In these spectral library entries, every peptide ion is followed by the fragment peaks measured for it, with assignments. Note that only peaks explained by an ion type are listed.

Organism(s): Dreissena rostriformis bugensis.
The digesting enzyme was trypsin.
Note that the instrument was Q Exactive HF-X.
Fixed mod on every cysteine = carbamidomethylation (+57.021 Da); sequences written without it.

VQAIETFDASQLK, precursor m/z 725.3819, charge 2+
101.072 122 imm Q
120.081 217 imm F
129.102 270 y1-H2O
130.087 71 y1-NH3
147.113 158 y1
157.134 76 AI-CO internal
185.129 72 AI internal
200.104 70 QA internal
200.140 71 a2
211.108 260 b2-NH3
228.135 999 b2
260.197 84 y2
299.172 708 b3
371.228 64 y3-NH3
388.256 80 y3
475.291 152 y4
546.325 266 y5
661.352 142 y6
666.849 68 y12-H2O²⁺
808.422 146 y7
909.467 275 y8
1020.492 113 y9-H2O
1038.508 335 y9
1151.592 164 y10
1222.629 346 y11
Reliability: confident, 99%